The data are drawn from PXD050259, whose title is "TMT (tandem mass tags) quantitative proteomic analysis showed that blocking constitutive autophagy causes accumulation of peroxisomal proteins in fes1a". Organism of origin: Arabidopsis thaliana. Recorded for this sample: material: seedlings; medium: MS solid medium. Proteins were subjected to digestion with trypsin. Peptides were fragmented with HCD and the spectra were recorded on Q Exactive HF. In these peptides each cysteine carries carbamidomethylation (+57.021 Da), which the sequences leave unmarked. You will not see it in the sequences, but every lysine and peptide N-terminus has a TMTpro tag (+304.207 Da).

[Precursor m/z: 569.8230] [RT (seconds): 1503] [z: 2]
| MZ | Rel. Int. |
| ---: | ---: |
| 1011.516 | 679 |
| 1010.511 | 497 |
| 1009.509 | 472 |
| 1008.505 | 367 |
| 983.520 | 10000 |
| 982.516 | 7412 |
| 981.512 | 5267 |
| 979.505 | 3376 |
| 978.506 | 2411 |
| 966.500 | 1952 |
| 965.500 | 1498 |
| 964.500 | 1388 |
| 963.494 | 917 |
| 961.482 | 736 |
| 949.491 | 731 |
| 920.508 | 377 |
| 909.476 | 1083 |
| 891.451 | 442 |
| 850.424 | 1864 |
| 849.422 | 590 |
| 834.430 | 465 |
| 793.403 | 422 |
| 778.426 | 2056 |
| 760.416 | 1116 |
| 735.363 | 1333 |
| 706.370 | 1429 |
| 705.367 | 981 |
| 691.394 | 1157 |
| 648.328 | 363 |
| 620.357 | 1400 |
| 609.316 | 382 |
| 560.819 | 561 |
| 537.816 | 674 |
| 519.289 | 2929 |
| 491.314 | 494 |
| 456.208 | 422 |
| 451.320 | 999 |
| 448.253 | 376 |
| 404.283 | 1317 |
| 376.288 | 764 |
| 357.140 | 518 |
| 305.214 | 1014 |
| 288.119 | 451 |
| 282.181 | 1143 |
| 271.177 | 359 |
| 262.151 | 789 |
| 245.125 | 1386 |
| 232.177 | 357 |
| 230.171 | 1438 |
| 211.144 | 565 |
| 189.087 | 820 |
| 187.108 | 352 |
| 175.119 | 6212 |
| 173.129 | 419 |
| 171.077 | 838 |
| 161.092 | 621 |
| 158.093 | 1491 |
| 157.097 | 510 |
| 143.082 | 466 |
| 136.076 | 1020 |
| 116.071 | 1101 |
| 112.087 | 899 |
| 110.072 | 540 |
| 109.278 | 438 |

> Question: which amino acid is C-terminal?
Arginine [R].

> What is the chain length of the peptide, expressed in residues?
It contains 8 residues.

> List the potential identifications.
VSEASVSR
Confidence: confident, 99%

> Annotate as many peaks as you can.
112.087  imm(R-NH3)
158.093  y1-NH3
175.119  y1
245.125  y2-NH3
262.151  y2
288.119  internal SEA
305.214  whole tag
376.288  a1
404.283  b1
448.253  y4
491.314  b2
519.289  y5
560.819  parent-H2O++
620.357  b3
648.328  y6
691.394  b4
735.363  y7
760.416  b5-H2O
778.426  b5